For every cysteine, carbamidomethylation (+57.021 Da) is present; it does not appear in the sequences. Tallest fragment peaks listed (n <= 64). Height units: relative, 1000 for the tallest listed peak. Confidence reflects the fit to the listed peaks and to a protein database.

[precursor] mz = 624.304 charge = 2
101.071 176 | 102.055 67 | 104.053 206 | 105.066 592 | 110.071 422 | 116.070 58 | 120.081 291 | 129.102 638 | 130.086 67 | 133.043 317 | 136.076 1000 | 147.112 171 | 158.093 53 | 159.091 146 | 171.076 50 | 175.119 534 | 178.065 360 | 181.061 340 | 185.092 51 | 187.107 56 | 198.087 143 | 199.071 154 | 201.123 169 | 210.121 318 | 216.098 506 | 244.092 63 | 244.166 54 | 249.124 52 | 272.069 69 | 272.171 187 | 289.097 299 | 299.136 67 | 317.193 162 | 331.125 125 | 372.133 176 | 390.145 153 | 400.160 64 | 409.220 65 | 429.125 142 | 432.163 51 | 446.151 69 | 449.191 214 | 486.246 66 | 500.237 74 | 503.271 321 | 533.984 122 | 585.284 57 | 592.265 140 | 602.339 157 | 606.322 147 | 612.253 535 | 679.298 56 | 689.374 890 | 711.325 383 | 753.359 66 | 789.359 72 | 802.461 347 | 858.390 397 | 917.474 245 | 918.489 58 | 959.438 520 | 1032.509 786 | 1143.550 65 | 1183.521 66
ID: SQDDISVWAAR (confidence 99%)
Modified residues: none
Formula: C53H82N16O19
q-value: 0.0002
Source protein: Matrilin-4 (MATN4, O95460)
Residues: 502-512
Species: Homo sapiens
Observed mass: 1246.593 Da
Order not shown by the fragments: S1-Q2
Explained peaks:
101.071 176 [immonium Q] | 102.055 67 [?] | 104.053 206 [?] | 105.066 592 [?] | 110.071 422 [?] | 116.070 58 [?] | 120.081 291 [?] | 129.102 638 [?] | 130.086 67 [?] | 133.043 317 [?] | 136.076 1000 [?] | 147.112 171 [?] | 158.093 53 [y1-NH3] | 159.091 146 [immonium W] | 171.076 50 [?] | 175.119 534 [y1] | 178.065 360 [?] | 181.061 340 [?] | 185.092 51 [?] | 187.107 56 [?] | 198.087 143 [b2-H2O] | 199.071 154 [b2-NH3] | 201.123 169 [?] | 210.121 318 [?] | 216.098 506 [b2] | 244.092 63 [?] | 244.166 54 [?] | 249.124 52 [?] | 272.069 69 [?] | 272.171 187 [?] | 289.097 299 [?] | 299.136 67 [?] | 317.193 162 [y3] | 331.125 125 [b3] | 372.133 176 [?] | 390.145 153 [?] | 400.160 64 [?] | 409.220 65 [?] | 429.125 142 [b4-NH3] | 432.163 51 [?] | 446.151 69 [b4] | 449.191 214 [?] | 486.246 66 [y4-NH3] | 500.237 74 [?] | 503.271 321 [y4] | 533.984 122 [?] | 585.284 57 [?] | 592.265 140 [?] | 602.339 157 [y5] | 606.322 147 [?] | 612.253 535 [?] | 679.298 56 [?] | 689.374 890 [y6] | 711.325 383 [?] | 753.359 66 [?] | 789.359 72 [?] | 802.461 347 [y7] | 858.390 397 [?] | 917.474 245 [y8] | 918.489 58 [?] | 959.438 520 [?] | 1032.509 786 [y9] | 1143.550 65 [y10-NH3] | 1183.521 66 [?]

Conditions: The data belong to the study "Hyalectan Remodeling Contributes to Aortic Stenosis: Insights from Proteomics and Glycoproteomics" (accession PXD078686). Source organism: Homo sapiens. Conditions of this sample: material: aortic valve leaflet; extract: 4 M guanidine hydrochloride extract (core matrisome), deglycosylated. The digest was prepared with trypsin. Fragmentation was carried out by HCD, with Q Exactive HF as the instrument.